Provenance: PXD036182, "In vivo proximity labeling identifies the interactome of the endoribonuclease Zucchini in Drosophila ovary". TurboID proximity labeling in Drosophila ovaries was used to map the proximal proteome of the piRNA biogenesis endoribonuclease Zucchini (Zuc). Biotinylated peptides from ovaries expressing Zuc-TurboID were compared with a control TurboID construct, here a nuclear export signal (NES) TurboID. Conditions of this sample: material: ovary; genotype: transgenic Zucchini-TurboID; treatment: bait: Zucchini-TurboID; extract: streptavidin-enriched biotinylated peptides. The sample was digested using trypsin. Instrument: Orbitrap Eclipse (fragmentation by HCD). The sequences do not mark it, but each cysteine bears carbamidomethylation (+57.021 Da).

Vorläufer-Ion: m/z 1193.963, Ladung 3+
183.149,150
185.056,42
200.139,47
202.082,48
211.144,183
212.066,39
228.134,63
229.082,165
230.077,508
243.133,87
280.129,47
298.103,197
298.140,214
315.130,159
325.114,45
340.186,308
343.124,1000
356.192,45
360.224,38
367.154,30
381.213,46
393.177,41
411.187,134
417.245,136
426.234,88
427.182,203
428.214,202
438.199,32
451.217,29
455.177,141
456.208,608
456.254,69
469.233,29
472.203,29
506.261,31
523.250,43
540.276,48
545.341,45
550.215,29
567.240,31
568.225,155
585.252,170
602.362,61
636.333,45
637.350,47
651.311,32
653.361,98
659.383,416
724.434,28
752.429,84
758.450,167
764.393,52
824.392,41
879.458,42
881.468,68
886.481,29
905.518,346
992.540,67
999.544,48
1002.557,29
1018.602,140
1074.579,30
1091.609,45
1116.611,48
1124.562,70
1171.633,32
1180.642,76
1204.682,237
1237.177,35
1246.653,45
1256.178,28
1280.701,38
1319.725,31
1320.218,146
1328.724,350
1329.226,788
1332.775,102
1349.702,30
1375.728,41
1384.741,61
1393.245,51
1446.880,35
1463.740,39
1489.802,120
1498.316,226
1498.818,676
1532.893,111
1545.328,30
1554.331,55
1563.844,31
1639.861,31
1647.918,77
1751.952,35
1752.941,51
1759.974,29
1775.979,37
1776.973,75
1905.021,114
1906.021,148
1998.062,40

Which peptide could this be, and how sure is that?
[+42.0106]-ADNLEPLEPSLQNLVEQDSLKWIFVGGKGGVGK
Reliability: firm

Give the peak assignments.
b3	343.124
y25++ isotope	1329.226
y28++ isotope	1498.818
b4	456.208
DN internal	230.077
y8	659.383
y25++	1328.724
y10	905.518
LEP internal	340.186
y12	1204.682
y28++	1498.316
a4	428.214
PL internal	211.144
b5	585.252
y9	758.450
b2	229.082
a3	315.130
b5-NH3	568.225
PL-CO internal	183.149
y18 isotope	1906.021
y25-NH3++	1320.218
y11	1018.602
y5	417.245
y28-NH3++	1489.802
y18	1905.021
y15	1532.893
y13	1332.775
PSLQNL internal	653.361
PSLQ internal	426.234
LE internal	243.133
y16	1647.918
y17 isotope	1776.973
NL internal	228.134
y26-NH3++	1384.741
y7	602.362
y29-NH3++	1554.331
y26++	1393.245
DN-CO internal	202.082
PSLQN internal	540.276
NL-CO internal	200.139
PLEPSL internal	637.350
LQN internal	356.192
y6	545.341
b3-H2O	325.114
y4	360.224
y17	1775.979
y22-NH3++	1171.633
b4-H2O	438.199
y25-H2O++	1319.725
b5-H2O	567.240
y19++	1002.557
DNLE internal	472.203

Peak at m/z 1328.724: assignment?
The ion y25++ gives the peak at m/z 1328.724; it corresponds to the last 25 residues (PSLQNLVEQDSLKWIFVGGKGGVGK), charge 2+.

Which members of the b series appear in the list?
b2, b3, b4 and b5.

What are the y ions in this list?
y4, y5, y6, y7, y8, y9, y10, y11, y12, y13, y15, y16, y17, y18, y19, y25, y26 and y28.